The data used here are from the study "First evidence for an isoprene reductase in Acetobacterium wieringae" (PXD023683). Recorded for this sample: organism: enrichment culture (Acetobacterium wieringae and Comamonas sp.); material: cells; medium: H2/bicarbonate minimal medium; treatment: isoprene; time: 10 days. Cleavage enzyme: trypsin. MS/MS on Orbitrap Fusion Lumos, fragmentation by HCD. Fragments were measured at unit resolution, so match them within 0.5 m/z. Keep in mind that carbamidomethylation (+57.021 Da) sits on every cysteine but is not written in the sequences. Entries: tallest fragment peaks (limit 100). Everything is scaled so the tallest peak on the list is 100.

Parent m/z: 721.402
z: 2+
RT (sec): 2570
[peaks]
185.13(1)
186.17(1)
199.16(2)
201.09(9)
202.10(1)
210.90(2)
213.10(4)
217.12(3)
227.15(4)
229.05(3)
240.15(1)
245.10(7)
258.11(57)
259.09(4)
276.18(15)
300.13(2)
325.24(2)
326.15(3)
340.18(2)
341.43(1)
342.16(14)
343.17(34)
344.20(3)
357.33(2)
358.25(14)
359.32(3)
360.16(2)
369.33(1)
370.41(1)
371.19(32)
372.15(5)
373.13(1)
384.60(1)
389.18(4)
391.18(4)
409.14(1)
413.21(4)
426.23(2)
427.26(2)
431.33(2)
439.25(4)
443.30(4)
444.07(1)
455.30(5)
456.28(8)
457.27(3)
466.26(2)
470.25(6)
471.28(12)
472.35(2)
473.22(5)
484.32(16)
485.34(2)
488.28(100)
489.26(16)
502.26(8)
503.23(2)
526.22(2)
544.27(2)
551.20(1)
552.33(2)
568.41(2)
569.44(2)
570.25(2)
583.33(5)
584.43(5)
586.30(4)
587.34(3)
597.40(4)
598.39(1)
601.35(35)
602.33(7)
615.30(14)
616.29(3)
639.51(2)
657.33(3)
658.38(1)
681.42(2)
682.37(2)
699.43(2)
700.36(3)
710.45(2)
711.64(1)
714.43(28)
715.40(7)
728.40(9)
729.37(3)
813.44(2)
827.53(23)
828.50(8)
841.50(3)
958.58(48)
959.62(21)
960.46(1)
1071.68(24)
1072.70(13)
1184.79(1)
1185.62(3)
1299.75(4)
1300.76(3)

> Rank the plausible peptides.
AADIIMILLPDEK 99%

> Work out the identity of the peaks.
488.28 y4
258.11 b3
958.58 y8
601.35 y5
343.17 a4
371.19 b4
714.43 y6
1071.68 y9
827.53 y7
959.62 y8 iso1
489.26 y4 iso1
484.32 b5
276.18 y2
615.30 b6
1072.70 y9 iso1
471.28 y4-NH3
728.40 b7
828.50 y7 iso1
456.28 a5
602.33 y5 iso1
715.40 y6 iso1
470.25 y4-H2O
583.33 y5-H2O
372.15 b4 iso1
1299.75 y11
391.18 y3
597.40 b6-H2O
841.50 b8
729.37 b7 iso1
1300.76 y11 iso1
616.29 b6 iso1
485.34 b5 iso1
472.35 y4-NH3 iso1
598.39 b6-H2O iso1

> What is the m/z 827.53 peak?
m/z 827.53 is labelled y7, which refers to the last 7 residues (ILLPDEK), charge 1+.

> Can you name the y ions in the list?
y2, y3, y4, y5, y6, y7, y8, y9 and y11.